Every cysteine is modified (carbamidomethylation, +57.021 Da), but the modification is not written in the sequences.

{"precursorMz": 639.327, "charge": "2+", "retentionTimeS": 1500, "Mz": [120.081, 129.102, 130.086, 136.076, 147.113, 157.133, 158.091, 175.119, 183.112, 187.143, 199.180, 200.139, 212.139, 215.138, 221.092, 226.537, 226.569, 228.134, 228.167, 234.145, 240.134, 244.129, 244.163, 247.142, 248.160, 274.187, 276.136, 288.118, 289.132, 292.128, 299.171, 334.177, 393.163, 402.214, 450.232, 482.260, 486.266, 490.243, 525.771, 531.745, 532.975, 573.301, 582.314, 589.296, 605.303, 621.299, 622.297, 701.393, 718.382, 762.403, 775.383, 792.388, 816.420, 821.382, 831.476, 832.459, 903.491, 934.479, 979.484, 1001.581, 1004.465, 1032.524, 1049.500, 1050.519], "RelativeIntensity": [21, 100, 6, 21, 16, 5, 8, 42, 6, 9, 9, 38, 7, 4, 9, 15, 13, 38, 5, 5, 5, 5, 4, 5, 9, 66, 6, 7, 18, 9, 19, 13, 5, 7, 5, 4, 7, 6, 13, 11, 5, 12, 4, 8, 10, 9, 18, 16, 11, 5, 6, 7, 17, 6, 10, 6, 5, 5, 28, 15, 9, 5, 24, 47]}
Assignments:
136.076 imm Y
158.091 y_1-NH3
175.119 y_1
200.139 a_2
228.134 b_2
244.129 int DK
274.187 y_2
299.171 b_3
486.266 y_4
490.243 y_8^2
573.301 y_5
701.393 y_6
792.388 b_7
816.420 y_7
979.484 y_8
1004.465 b_9
1050.519 y_9
Interpretation: NLAYDKSPDVR
Certainty: 0.99
Modified residues: none
Share of listed intensity explained: 43%
Bonds covered: 8 of 10
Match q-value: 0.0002
Protein: Oligoendopeptidase, pepF/M3 family (Ferpe_1906, H9UEL2)
Species: Fervidobacterium pennivorans
Measured neutral mass: 1276.639 Da
Residues the ladder does not order: N1-L2, P8-D9

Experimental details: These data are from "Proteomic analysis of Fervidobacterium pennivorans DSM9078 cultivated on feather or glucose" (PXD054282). Taxon: Fervidobacterium pennivorans DSM 9078. Sample details: strain: DSM 9078; genome: CP003260. Protease for the digest: trypsin. The instrument in this experiment was Orbitrap Exploris 480.